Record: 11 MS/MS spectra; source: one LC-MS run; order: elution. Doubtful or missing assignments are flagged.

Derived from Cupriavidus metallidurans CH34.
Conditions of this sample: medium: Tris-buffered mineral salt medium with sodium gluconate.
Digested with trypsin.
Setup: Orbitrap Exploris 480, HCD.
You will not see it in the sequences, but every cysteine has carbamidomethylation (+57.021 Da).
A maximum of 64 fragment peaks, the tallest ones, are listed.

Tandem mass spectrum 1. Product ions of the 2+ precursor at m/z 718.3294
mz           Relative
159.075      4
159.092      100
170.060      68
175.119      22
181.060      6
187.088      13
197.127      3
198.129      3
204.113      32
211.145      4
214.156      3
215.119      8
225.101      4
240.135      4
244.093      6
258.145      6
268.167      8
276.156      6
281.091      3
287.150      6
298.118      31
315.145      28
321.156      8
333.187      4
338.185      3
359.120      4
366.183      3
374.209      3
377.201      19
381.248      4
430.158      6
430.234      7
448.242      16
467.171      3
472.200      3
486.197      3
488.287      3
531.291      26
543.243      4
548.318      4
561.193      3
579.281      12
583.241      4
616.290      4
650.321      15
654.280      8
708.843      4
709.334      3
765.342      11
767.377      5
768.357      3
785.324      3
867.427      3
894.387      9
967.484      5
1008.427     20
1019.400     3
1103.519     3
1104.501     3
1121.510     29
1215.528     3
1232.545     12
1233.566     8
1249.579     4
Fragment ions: y2 = 276.16, y3 = 377.20, y4 = 448.24, y5 = 579.28, y6 = 650.32, y7 = 765.34, y8 = 894.39, y9 = 1008.43, y10 = 1121.51, y11 = 1249.58, b2 = 315.15, y2-H2O = 258.15, y4-H2O = 430.23, y10-H2O = 1103.52, y10-NH3 = 1104.50, y11-NH3 = 1232.55, y11-H2O^2 = 616.29, b2-NH3 = 298.12, b5-NH3 = 654.28, a2 = 287.15, prec-H2O^2 = 709.33, int. NE = 244.09, int. NED = 359.12, int. NEDA = 430.16, imm. W = 159.09
Plausible peptides:
- WQLNEDAMATEK	secure
Modified residues: none
Precursor neutral mass: 1434.644 Da

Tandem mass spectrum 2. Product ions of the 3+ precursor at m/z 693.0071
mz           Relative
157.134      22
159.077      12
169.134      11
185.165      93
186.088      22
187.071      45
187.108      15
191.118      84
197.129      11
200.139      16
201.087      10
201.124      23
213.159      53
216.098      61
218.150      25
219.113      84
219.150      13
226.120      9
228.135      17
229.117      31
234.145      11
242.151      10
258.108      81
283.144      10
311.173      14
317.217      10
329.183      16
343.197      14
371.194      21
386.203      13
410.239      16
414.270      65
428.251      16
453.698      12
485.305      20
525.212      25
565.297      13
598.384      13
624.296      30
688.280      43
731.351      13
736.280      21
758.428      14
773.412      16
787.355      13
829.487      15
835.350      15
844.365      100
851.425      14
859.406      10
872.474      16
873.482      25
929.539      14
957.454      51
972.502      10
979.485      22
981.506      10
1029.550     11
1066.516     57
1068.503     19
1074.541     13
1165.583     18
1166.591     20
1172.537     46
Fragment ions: y2 = 218.15, y3 = 317.22, y4 = 414.27, y5 = 485.31, y6 = 598.38, y7 = 758.43, y8 = 872.47, y10 = 1074.54, b2 = 187.07, b3 = 258.11, b4 = 371.19, y2-H2O = 200.14, y2-NH3 = 201.12, a2 = 159.08, a4 = 343.20, int. ISNA = 386.20
Plausible peptides:
- GEAIISNASCTTNCLAPVAK	secure
Modified residues: only the fixed ones
Precursor neutral mass: 2075.999 Da
Likely also present: VLSQIGVYCMSK (2+, m/z 692.85): b2 = 213.16, y2 = 234.15, b4 = 428.25, y4 = 525.21, y5 = 688.28, y7 = 844.37, y8 = 957.45, y10 = 1172.54

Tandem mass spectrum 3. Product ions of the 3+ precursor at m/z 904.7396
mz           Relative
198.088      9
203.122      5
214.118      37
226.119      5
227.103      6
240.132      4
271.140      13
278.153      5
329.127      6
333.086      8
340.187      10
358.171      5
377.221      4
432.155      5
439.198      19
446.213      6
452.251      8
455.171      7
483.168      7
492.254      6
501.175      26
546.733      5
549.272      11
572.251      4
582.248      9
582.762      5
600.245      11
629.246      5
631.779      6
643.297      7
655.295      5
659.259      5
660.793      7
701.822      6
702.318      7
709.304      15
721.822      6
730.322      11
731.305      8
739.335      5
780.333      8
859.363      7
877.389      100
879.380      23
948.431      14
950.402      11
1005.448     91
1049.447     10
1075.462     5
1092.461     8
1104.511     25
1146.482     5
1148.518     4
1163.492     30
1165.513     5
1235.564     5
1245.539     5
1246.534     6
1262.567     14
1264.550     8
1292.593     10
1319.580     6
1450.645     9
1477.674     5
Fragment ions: y2 = 278.15, y3 = 377.22, y4 = 492.25, y5 = 549.27, y6 = 709.30, y7 = 780.33, y8 = 877.39, y8^2 = 439.20, y9 = 948.43, y10 = 1005.45, y11 = 1104.51, y12 = 1235.56, y13 = 1292.59, y15 = 1450.65, b2 = 214.12, b3 = 271.14, b4 = 358.17, b10 = 1092.46, b10^2 = 546.73, b11 = 1163.49, b11^2 = 582.25, b12 = 1262.57, b12^2 = 631.78, b13 = 1319.58, b15 = 1477.67, b15^2 = 739.34, y8-H2O = 859.36, b11-NH3 = 1146.48, b12-NH3 = 1245.54, b14-H2O^2 = 701.82, b14-NH3^2 = 702.32, b15-H2O^2 = 730.32, int. GAP = 226.12, int. APA = 240.13, int. PAC = 329.13, int. CGD = 333.09, int. CGDV = 432.16, int. PACGD = 501.18, int. PACGDV = 600.25, b12-NH3+i = 1246.53
Plausible peptides:
- NVGSFDKNDDAVGTGMVGAPACGDVMK	secure
Modified residues: only the fixed ones
Precursor neutral mass: 2711.197 Da

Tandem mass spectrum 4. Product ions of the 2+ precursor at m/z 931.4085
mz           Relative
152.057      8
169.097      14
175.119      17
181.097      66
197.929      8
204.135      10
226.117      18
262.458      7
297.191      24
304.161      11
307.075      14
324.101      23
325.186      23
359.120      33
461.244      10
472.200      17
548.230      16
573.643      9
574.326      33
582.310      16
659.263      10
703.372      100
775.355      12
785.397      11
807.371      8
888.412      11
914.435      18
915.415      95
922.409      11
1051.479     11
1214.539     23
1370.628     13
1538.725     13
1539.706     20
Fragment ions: y2 = 204.14, y5 = 548.23, y7 = 775.36, y8 = 922.41, y9 = 1051.48, y10 = 1214.54, y12 = 1370.63, y14 = 1538.73, b2 = 324.10, y6-NH3 = 659.26
Plausible peptides:
- YCPAGVYEFVQNDDGK	secure
Modified residues: only the fixed ones
Precursor neutral mass: 1860.802 Da

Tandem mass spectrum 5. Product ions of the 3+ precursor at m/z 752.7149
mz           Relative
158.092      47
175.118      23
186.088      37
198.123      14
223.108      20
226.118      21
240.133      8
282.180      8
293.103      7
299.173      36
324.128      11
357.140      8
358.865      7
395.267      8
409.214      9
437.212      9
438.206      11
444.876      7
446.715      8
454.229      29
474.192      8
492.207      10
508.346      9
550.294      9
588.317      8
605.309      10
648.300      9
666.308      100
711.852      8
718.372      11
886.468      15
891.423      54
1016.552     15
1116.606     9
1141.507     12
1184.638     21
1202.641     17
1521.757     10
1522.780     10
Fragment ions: y4 = 454.23, y6 = 666.31, y8 = 891.42, y10 = 1141.51, y14 = 1521.76, b2 = 186.09, b3 = 299.17, b10 = 1016.55, b12 = 1202.64, y6-H2O = 648.30, y8-H2O^2 = 437.21, b12-H2O = 1184.64, a2 = 158.09, int. PQ-CO = 198.12, int. PQ = 226.12, int. PAL = 282.18, int. ADH = 324.13, int. PDGS = 357.14
Plausible peptides:
- NALLADHPALVSYPQPDGSYK	probable
Modified residues: none
Precursor neutral mass: 2255.123 Da

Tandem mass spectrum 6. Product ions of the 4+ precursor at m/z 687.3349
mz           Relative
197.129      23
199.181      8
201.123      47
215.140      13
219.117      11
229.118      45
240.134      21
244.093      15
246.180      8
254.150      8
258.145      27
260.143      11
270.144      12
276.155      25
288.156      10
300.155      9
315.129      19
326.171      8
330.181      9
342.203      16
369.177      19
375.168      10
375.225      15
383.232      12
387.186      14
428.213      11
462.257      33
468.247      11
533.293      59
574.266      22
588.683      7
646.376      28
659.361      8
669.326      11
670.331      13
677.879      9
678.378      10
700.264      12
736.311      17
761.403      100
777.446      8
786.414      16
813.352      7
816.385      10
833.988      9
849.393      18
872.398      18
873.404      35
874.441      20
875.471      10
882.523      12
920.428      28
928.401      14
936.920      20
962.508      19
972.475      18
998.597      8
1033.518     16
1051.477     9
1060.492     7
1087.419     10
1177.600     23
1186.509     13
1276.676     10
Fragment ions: y2 = 276.16, y3 = 375.23, y4 = 462.26, y5 = 533.29, y6 = 646.38, y7 = 761.40, b2 = 260.14, b3 = 375.17, b5 = 574.27, b7 = 786.41, b9 = 1060.49, b15^2 = 872.40, b16^2 = 936.92, y2-H2O = 258.15, b16-NH3^2 = 928.40, int. DIA = 300.16, int. DQA = 315.13, int. IDI = 342.20, int. DIAS = 387.19, int. DQAI = 428.21
Plausible peptides:
- MKDQAIVCNIGHFDNEIDIASVEK	secure
Modified residues: only the fixed ones
Precursor neutral mass: 2745.310 Da

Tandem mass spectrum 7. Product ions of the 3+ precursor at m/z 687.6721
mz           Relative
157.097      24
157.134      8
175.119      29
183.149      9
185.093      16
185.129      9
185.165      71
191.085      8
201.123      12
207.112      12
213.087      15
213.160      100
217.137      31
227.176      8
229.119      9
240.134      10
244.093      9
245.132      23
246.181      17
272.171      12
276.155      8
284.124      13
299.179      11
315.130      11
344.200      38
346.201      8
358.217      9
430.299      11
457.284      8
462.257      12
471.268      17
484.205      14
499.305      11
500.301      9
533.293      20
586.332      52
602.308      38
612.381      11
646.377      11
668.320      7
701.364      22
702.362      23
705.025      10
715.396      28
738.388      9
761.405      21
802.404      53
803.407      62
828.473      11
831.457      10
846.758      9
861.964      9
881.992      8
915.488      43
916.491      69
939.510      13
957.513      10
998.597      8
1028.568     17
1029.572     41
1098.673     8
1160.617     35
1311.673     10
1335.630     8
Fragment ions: y1 = 175.12, y2 = 272.17, y4 = 471.27, y5 = 602.31, y6 = 715.40, y7 = 828.47, y8 = 957.51, y9 = 1028.57, y12 = 1311.67, y8-H2O = 939.51, a2 = 191.09
Plausible peptides:
- SMTETTVPADAEILMAQPR	probable
Modified residues: none
Precursor neutral mass: 2059.994 Da

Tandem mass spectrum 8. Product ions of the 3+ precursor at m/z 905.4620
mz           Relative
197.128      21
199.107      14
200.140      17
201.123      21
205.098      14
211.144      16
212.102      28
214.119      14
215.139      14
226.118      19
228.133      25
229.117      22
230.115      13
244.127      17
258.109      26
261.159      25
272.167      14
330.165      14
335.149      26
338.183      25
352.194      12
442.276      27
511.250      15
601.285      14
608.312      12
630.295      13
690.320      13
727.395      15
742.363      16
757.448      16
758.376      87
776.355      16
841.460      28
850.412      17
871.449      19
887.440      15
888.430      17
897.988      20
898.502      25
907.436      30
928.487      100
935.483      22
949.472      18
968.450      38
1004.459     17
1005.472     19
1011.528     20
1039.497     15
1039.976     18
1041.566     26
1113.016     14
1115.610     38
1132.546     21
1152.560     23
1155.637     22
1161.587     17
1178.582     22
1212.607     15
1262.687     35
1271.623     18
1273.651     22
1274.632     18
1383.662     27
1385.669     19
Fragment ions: y2 = 272.17, y4 = 442.28, y8 = 758.38, y9 = 871.45, y10 = 928.49, y11 = 1041.57, b3 = 244.13, b8 = 776.36, y21-H2O^2 = 1011.53, b3-H2O = 226.12, int. GIG = 228.13, int. ITD = 330.17
Plausible peptides:
- SGVWTGSTGQGITDIVNIGIGGSDLGPR	probable
Modified residues: none
Precursor neutral mass: 2713.364 Da

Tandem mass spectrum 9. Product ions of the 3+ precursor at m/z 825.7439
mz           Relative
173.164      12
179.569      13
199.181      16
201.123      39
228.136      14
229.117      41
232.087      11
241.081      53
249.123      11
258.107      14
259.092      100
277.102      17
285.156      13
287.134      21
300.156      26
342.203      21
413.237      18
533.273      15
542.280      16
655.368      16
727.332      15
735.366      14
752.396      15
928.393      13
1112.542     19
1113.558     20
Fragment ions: y2 = 277.10, b3 = 342.20, b4 = 413.24, b6 = 655.37, b10 = 1112.54, y2-H2O = 259.09, a2 = 199.18, int. NAV = 285.16, int. TNA = 287.13, int. LDA = 300.16
Plausible peptides:
- LLDALENLDDVQEVFTNAVVEE	uncertain
Precursor neutral mass: 2474.210 Da

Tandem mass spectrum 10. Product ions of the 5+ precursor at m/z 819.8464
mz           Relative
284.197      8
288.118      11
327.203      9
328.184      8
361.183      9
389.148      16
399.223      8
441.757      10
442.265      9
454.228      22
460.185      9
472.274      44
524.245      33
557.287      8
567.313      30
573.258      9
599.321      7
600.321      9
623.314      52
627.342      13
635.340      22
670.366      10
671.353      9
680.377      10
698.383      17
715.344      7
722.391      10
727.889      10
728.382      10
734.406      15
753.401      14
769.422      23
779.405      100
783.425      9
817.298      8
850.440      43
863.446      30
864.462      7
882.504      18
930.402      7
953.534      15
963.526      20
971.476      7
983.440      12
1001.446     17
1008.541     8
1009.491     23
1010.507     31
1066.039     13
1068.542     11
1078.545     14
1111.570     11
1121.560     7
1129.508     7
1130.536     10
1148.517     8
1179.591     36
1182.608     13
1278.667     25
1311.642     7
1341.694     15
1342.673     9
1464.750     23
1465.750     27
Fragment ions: y3 = 361.18, y4 = 524.25, y5 = 623.31, y7 = 779.41, y8 = 850.44, y9 = 963.53, y10 = 1078.55, y11 = 1179.59, y12 = 1278.67, y13 = 1464.75, b3 = 284.20, b8 = 627.34, b9 = 698.38, b10 = 769.42, b11 = 882.50, b12 = 953.53, b15 = 1341.69, b9-H2O = 680.38, int. AAAL = 327.20, int. LVD = 328.18, int. CLD = 389.15, int. DLGL = 399.22, int. PIEN = 454.23, int. ACLD = 460.19, int. PIENI = 567.31, y13+i = 1465.75
Plausible peptides:
- LVASGAGAAALACLDLLVDLGLPIENIWVTDLAGVVYEGR	probable
Modified residues: only the fixed ones
Precursor neutral mass: 4094.196 Da
Likely also present: TEGVADDELAFEATFEVYPEVK (3+, m/z 820.39): b3 = 288.12, y4 = 472.27, y5 = 635.34, y6 = 734.41, y7 = 863.45, b9 = 930.40, b10 = 1001.45, y9 = 1111.57, b11 = 1148.52, y10 = 1182.61, y11 = 1311.64

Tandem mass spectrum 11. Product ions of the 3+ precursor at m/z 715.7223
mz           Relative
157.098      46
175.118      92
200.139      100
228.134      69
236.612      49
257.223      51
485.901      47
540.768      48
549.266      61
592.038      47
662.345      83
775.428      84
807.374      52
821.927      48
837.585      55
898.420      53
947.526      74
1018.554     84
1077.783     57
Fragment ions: y1 = 175.12, y5 = 549.27, y6 = 662.35, y7 = 775.43, y9 = 947.53, y10 = 1018.55, b2 = 228.13, a2 = 200.14
Plausible peptides:
- NLEEGGSLTIIATALIETGSR	probable
Modified residues: none
Precursor neutral mass: 2144.145 Da